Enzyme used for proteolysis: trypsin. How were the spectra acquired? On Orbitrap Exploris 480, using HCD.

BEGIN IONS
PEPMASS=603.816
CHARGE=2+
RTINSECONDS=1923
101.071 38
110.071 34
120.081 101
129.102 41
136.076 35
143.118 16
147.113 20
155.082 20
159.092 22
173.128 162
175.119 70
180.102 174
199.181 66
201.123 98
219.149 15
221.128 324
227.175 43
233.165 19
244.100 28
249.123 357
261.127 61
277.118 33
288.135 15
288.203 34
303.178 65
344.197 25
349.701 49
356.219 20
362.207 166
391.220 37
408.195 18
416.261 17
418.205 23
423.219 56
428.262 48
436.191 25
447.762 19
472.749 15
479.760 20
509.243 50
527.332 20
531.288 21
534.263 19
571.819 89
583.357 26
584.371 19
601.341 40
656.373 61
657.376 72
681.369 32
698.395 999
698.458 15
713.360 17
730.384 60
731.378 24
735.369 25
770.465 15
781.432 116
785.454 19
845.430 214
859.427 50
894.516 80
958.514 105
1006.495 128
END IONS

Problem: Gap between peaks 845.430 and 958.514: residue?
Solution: The interval measures 113.084 and matches leucine or isoleucine (L/I), residue mass 113.084.

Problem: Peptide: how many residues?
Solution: Its length is 10 residues.

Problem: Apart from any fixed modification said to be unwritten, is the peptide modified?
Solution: Yes (oxidation on M4).

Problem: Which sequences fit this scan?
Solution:
1) TFIM(+15.99)PGQQLR, probability 99%

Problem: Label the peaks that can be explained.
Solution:
ion	m/z
y6	698.395
b2	249.123
a2	221.128
y7	845.430
b3	362.207
y7-CH4SO	781.432
y8	958.514
Imm-F	120.081
p-CH4SO^2	571.819
y8-CH4SO	894.516
y1	175.119
internal IM(+15.99)	261.127
y7^2	423.219
b4	509.243
y6^2	349.701
y5	601.341
Imm-Q	101.071
y7-CH4SO^2	391.220
y2	288.203
y6-NH3	681.369
b3-H2O	344.197
y8^2	479.760
internal PG	155.082
y8-CH4SO^2	447.762
internal FIM(+15.99)	408.195
y3	416.261

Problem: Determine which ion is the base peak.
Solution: m/z 698.395 is identified as y6, representing the last 6 residues (PGQQLR), charge 1+.